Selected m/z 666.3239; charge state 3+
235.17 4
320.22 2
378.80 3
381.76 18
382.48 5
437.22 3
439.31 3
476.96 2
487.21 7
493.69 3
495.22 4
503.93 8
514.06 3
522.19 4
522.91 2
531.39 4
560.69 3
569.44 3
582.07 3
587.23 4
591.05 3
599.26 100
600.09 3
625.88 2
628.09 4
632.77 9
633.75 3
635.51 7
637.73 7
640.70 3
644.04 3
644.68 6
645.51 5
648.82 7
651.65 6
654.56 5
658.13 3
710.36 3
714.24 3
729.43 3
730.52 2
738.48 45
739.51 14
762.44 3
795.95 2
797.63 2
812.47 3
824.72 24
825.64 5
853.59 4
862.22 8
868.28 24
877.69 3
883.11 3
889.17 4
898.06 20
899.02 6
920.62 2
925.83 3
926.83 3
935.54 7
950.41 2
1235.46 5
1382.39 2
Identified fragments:
y15^3 599.26
y12^2 738.48
y14^2 824.72
y15^2 898.06
y6^2 381.76
y10^2 632.77
b8 862.22
b11 1235.46
b5 522.19
b16^2 925.83
y6 762.44
b10^2 560.69
y13^2 795.95
b12 1382.39
Sequence: SDFGDPDKEEDFKVLQK
Estimated probability: 0.99
Mods: none; Elemental formula: C88H133N21O32; Monoisotopic mass: 1995.9426 Da; Intensity explained: 52%; Cleavages seen: 10 of 16; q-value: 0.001; Organism: Trypanosoma brucei; Measured neutral mass: 1995.950 Da; Stretches of unproven order: S1-D2, P6-D7, K13-Q16

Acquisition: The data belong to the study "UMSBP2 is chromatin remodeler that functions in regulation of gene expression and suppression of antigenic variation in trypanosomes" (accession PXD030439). Species sampled: Trypanosoma brucei. The study examines whether the Trypanosoma brucei zinc-finger protein UMSBP2 acts as a chromatin remodeler. Proteins binding UMSBP2 were captured from cell lysate on an affinity column carrying UMSBP2, eluted with high salt, separated by SDS-PAGE, and gel bands were identified by LC-MS/MS. Sample details: material: cell lysate; treatment: affinity pull-down with TbUMSBP2 bait; extract: high-salt eluate, SDS-PAGE gel band, tryptic digest. Digested with trypsin. Instrument: LTQ Orbitrap, CID. Low-resolution MS/MS; allow 0.5 m/z on fragment masses.